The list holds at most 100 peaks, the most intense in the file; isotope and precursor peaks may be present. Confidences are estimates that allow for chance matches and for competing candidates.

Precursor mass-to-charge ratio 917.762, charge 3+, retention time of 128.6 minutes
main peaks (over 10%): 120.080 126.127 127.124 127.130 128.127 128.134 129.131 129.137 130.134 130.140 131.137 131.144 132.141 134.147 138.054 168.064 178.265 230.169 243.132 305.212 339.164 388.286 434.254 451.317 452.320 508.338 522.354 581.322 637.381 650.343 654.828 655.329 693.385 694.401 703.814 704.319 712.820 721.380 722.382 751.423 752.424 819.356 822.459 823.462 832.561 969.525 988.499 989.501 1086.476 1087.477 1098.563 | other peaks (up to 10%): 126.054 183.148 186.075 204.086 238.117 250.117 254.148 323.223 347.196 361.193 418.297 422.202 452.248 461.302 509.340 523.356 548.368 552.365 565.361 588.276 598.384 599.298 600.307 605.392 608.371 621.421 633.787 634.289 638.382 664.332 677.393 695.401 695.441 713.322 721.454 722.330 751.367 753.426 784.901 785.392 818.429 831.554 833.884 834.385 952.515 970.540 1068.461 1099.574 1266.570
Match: (tmtpro)-EFS(ph)APST(ph)PTGTLEFAGGDAK(tmtpro) (very likely) / (tmtpro)-EFS(ph)APS(ph)TPTGTLEFAGGDAK(tmtpro) (long shot)
The doubt is over which residue is modified.
Modified residues: a TMTpro tag on the N-terminus, phosphorylation on S3, phosphorylation on T7 and a TMTpro tag on K20; Share of listed intensity explained: 71%; Neutral mass: 2750.264 Da
Peak annotations, assuming the first: {"120.080": "Imm-F", "126.127": "tag reporter", "127.124": "tag reporter", "127.130": "tag reporter", "128.127": "tag reporter", "128.134": "tag reporter", "129.131": "tag reporter", "129.137": "tag reporter", "130.134": "tag reporter", "130.140": "tag reporter", "131.137": "tag reporter", "131.144": "tag reporter", "132.141": "tag reporter", "134.147": "tag reporter", "243.132": "int. LE", "305.212": "tag ion", "434.254": "b1", "451.317": "y1", "452.320": "y1 M+1", "522.354": "y2", "523.356": "y2 M+1", "581.322": "b2", "599.298": "int. PTGTLE", "637.381": "y3", "638.382": "y3 M+1", "650.343": "b3-H3PO4", "694.401": "y4", "695.401": "y4 M+1", "721.380": "b4-H3PO4", "722.382": "b4-H3PO4 M+1", "751.423": "y5", "752.424": "y5 M+1", "753.426": "y5 M+2", "818.429": "b5-H3PO4", "819.356": "b4", "822.459": "y6", "823.462": "y6 M+1", "969.525": "y7", "1086.476": "b7-H3PO4", "1087.477": "b7-H3PO4 M+1", "1098.563": "y8", "1099.574": "y8 M+1"}

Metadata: Experimental condition: fraction: 5. The enzyme used for digestion was trypsin. Peptides were fragmented with HCD.